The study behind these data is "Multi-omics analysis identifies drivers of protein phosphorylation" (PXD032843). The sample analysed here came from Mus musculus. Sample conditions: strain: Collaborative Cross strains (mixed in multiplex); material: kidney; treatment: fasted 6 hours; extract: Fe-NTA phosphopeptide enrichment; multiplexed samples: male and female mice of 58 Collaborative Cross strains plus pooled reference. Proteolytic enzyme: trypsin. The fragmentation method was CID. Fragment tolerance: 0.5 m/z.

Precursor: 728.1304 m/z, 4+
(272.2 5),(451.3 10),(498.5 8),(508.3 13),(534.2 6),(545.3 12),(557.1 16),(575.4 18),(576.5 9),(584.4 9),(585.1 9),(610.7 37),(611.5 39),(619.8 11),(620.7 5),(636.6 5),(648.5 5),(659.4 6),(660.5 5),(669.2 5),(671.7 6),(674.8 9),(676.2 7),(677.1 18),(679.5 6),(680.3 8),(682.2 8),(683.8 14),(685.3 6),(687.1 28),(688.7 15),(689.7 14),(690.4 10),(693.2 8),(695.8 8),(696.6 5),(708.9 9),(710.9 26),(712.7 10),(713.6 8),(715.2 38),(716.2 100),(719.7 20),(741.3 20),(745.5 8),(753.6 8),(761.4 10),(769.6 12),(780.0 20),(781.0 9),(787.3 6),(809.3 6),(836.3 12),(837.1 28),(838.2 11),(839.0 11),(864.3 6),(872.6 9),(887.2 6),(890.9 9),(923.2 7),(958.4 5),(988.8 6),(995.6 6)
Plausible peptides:
1. [+304.2071]-LS[+79.9663]PSLLATALEGPYPVEEIC[+57.0215]LPR: fair
2. [+304.2071]-LSPS[+79.9663]LLATALEGPYPVEEIC[+57.0215]LPR: speculative
Organism: Mus musculus
Peak identities (best match): 715.2 y12^2+; 687.1 y11^2+; 780.0 y13^2+; 741.3 b11^2+ or a4; 508.3 y8^2+; 545.3 y4; 836.3 y14^2+; 584.4 b3-98 or b8^2+; 682.2 b3; 995.6 b6; 787.3 y6; 272.2 y2